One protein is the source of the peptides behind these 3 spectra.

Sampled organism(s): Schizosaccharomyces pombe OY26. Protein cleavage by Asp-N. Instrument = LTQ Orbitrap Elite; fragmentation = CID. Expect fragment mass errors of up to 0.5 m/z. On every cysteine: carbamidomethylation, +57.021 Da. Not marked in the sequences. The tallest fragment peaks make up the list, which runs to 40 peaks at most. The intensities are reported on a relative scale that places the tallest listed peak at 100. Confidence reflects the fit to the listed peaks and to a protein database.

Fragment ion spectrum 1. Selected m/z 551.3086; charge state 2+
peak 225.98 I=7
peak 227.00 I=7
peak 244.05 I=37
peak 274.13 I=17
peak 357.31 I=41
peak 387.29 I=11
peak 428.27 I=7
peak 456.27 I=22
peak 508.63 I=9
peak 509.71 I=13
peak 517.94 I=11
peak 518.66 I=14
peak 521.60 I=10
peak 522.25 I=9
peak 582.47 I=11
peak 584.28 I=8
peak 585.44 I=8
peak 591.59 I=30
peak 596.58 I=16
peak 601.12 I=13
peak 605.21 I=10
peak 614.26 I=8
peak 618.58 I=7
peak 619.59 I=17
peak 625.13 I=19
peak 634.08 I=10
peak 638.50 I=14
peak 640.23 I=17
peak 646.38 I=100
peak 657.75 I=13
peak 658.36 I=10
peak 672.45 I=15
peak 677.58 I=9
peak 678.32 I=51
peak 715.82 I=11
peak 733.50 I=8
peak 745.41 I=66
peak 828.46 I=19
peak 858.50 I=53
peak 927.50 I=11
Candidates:
1. DQLVQMLVR - near certain
Fragment annotation:
b2-H2O: 225.98
b2-NH3: 227.00
b2: 244.05
y2: 274.13
b3: 357.31
y3: 387.29
a4: 428.27
b4: 456.27
b5: 584.28
y5: 646.38
y6: 745.41
b7: 828.46
y7: 858.50
b8: 927.50

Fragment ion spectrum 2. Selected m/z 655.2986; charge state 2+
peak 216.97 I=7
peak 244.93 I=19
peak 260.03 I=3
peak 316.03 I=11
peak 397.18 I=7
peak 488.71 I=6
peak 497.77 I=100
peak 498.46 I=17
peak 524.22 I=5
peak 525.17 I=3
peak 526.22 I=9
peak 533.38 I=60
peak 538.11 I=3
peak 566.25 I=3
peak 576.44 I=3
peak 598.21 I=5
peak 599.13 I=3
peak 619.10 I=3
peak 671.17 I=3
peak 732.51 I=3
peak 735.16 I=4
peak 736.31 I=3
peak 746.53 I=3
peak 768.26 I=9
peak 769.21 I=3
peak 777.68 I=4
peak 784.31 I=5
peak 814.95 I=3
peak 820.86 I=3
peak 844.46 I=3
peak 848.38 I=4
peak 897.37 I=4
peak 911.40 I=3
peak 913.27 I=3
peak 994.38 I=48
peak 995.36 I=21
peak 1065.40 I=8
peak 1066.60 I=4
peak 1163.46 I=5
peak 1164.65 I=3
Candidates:
1. DEAPEELEHIQ - near certain
Fragment annotation:
a2: 216.97
b2: 244.93
y2: 260.03
b3: 316.03
y3: 397.18
y8-H2O^2: 488.71
y8^2: 497.77
y4: 526.22
y9^2: 533.38
b6: 671.17
y6: 768.26
y6 13C: 769.21
b7: 784.31
y7: 897.37
b8: 913.27
y8: 994.38
y8 13C: 995.36
y9: 1065.40
y9 13C: 1066.60
b10: 1163.46
b10 13C: 1164.65

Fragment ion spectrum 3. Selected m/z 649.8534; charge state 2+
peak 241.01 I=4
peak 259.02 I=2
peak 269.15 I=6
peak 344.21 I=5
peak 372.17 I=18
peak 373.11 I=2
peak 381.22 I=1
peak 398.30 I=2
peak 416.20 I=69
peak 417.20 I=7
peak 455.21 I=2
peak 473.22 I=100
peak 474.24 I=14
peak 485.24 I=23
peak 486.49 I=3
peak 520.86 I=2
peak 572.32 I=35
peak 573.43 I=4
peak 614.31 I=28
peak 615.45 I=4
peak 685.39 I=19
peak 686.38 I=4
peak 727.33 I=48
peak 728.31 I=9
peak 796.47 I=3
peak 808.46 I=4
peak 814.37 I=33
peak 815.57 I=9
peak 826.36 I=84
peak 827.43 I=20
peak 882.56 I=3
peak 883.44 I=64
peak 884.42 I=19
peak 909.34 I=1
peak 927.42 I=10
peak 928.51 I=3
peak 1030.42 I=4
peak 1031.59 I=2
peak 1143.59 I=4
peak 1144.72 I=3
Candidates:
1. [Acetyl]-SELIELVGFLH - near certain
Fragment annotation:
b2-H2O: 241.01
b2: 259.02
y2: 269.15
a3: 344.21
b3: 372.17
b3 13C: 373.11
y3: 416.20
y3 13C: 417.20
y4-H2O: 455.21
y4: 473.22
y4 13C: 474.24
b4: 485.24
y9^2: 520.86
y5: 572.32
y5 13C: 573.43
b5: 614.31
b5 13C: 615.45
y6: 685.39
y6 13C: 686.38
b6: 727.33
b6 13C: 728.31
y7-H2O: 796.47
b7-H2O: 808.46
y7: 814.37
y7 13C: 815.57
b7: 826.36
b7 13C: 827.43
b8: 883.44
b8 13C: 884.42
y8: 927.42
y8 13C: 928.51
b9: 1030.42
b9 13C: 1031.59
b10: 1143.59
b10 13C: 1144.72

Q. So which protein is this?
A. Protein HGH1 homolog (hgh1, Q10498).

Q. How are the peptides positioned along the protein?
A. SELIELVGFLH (2-12), DQLVQMLVR (323-331), DEAPEELEHIQ (332-342).

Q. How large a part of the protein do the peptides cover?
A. The protein has 356 residues and they cover 31 of them (9%).